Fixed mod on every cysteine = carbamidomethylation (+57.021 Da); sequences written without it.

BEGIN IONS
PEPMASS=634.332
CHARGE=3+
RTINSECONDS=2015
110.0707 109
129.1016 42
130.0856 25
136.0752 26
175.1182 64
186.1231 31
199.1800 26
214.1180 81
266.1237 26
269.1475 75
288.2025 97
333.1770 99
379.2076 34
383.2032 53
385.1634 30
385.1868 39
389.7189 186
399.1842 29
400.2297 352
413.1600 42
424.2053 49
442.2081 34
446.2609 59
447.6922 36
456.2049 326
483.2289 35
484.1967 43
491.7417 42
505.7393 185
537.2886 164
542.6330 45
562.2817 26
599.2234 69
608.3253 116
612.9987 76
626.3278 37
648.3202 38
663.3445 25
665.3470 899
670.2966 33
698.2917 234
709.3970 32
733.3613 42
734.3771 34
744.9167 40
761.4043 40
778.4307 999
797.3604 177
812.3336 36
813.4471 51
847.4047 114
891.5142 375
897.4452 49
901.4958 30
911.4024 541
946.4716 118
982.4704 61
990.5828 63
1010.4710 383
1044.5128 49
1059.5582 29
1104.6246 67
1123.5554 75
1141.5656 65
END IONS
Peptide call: AGM(ox)HADVVNVILGAHPQR
Chance of being right: 99%
Alternative assignments: none
PTMs: oxidation on M3 | Chemical formula: C81H133N27O24S | Calculated monoisotopic mass: 1899.9737 Da | Cleavages seen: 14 of 17 | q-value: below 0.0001 | Observed mass: 1899.974 Da
Labelled peaks: 778.4307 y7 | 665.3470 y6 | 911.4024 b9 | 1010.4710 b10 | 891.5142 y8 | 400.2297 y3 | 456.2049 b9(2+) | 698.2917 b7 | 389.7189 y7(2+) | 505.7393 b10(2+) | 797.3604 b8 | 537.2886 y4 | 946.4716 b10-64 | 608.3253 y5 | 847.4047 b9-64 | 110.0707 immonium H | 333.1770 y6(2+) | 214.1180 int VN | 612.9987 precursor-64(3+) | 1123.5554 b11 | 269.1475 y4(2+) | 599.2234 b6 | 1104.6246 y10 | 175.1182 y1 | 990.5828 y9 | 982.4704 a10 | 446.2609 y8(2+) | 383.2032 y3-17 | 813.4471 y15(2+) | 542.6330 y15(3+) | 484.1967 b5 | 733.3613 b8-64 | 413.1600 b4 | 761.4043 y7-17 | 744.9167 y14(2+) | 648.3202 y6-17 | 447.6922 b9-17(2+) | 379.2076 int LGAH | 670.2966 a7 | 709.3970 y13(2+) | 186.1231 int VN-28 | 385.1634 a4 | 1059.5582 b11-64 | 399.1842 b8(2+) | 562.2817 b11(2+) | 266.1237 int GAH

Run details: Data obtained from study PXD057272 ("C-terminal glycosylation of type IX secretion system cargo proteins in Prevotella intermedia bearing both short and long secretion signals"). The sample material stems from Prevotella intermedia ATCC 25611 = DSM 20706. Recorded for this sample: strain: ATCC 25611; medium: brain-heart infusion and tryptic soy broth with hemin, vitamin K and cysteine; time: 24 h growth. The digestion used trypsin. The data come from Orbitrap Fusion Lumos.